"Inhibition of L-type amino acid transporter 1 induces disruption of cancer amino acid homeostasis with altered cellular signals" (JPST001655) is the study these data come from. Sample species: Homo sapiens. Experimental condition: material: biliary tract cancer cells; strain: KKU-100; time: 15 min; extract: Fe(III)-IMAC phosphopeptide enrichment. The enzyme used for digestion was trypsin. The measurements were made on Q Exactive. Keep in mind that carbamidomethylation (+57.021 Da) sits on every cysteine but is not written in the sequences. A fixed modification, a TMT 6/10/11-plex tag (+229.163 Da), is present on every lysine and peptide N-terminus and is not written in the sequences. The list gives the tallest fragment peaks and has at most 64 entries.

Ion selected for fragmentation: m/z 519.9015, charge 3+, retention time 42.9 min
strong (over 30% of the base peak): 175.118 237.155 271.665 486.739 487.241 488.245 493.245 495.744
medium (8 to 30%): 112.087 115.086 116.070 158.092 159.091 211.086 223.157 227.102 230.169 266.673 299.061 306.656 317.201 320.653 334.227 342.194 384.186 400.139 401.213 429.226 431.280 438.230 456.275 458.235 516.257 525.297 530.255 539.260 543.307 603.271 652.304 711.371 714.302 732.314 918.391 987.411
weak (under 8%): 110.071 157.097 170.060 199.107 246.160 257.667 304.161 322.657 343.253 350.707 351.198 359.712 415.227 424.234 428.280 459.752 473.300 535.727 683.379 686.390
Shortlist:
- SRS[Phospho]WEDSPER	99%
PTMs: phosphorylation on S3
Chemical formula: C59[13C]4H98N18[15N]O25P
Monoisotopic mass: 1556.6823 Da
Explained intensity: 61%
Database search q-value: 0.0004
From protein: Tight junction protein 2 (TJP2, Q9UDY2)
Position in protein: 168-177
Organism: Homo sapiens
Measured neutral mass: 1556.683 Da
Stretches of unproven order: none
Fragment ions: imm(R-NH3) (112.087), y1-NH3 (158.092), imm(W) (159.091), y1 (175.118), int. PE-CO (199.107), int. PE (227.102), cleaved tag (230.169), b2²⁺ (237.155), b3-H3PO4²⁺ (271.665), y2 (304.161), b1 (317.201), b3²⁺ (320.653), y3-NH3 (384.186), y3 (401.213), b5-H3PO4²⁺ (429.226), b2-NH3 (456.275), b2 (473.300), b6-H3PO4²⁺ (486.739), parent-H3PO4³⁺ (487.241), y4 (488.245), b7-H3PO4²⁺ (530.255), b6²⁺ (535.727), y5 (603.271), y6-H2O (714.302), y6 (732.314), y7 (918.391), y8-H3PO4 (987.411)